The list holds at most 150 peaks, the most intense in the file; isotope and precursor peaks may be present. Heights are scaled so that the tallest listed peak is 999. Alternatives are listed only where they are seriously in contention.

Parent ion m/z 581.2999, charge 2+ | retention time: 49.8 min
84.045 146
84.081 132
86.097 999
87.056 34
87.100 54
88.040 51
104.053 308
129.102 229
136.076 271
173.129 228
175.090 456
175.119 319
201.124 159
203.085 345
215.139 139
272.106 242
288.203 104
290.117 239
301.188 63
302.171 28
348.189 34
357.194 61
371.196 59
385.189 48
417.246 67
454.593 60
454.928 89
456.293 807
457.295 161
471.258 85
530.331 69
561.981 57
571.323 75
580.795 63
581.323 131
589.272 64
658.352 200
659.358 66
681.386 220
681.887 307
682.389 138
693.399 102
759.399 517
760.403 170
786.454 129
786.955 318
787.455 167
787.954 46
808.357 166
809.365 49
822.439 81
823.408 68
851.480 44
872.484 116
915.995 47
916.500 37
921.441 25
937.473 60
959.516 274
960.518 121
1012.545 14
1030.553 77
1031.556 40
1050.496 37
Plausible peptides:
1. MASLTSDPLAR (0.99)
Chemical formula: C48H84N14O17S
Calculated mass: 1160.5860 Da
Matched intensity: 63%
Backbone bonds with an ion: 8 of 10
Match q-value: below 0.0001
Protein: Arginine-glutamic acid dipeptide repeats protein (Rere, Q80TZ9)
Protein positions: 1398-1408
Order not shown by the fragments: P8-A10
Ion assignments:
175.119: y1+
456.293: y4+
571.323: y5+
658.352: y6+
759.399: y7+
872.484: y8+
959.516: y9+
1030.553: y10+
203.085: b2+
290.117: b3+
371.196: y7-H2O++
471.258: y9-H2O++
1012.545: y10-H2O+
272.106: b3-H2O+
385.189: b4-H2O+
175.090: a2+
173.129: internal SL-CO
201.124: internal SL
215.139: internal LT
302.171: internal SLT
86.097: Imm-L/I
88.040: Imm-D
104.053: Imm-M
87.100: Imm-L/I M+1
457.295: y4+ M+1
659.358: y6+ M+1
760.403: y7+ M+1
960.518: y9+ M+1
1031.556: y10+ M+1
Likely interfering peptide: STYRGQDIEYIEIR, 3+, precursor 581.63. Ions: y2+ 288.203, y3+ 417.246, y4+ 530.331, b7+ 808.357, y6+ 822.439, b8+ 921.441

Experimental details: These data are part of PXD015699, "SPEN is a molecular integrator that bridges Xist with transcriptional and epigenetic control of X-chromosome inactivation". The sample was obtained from Mus musculus. Sample conditions: material: nuclear extract; extract: GFP-trap immunoprecipitate. Digestion: trypsin. Acquired on Q Exactive HF-X with HCD.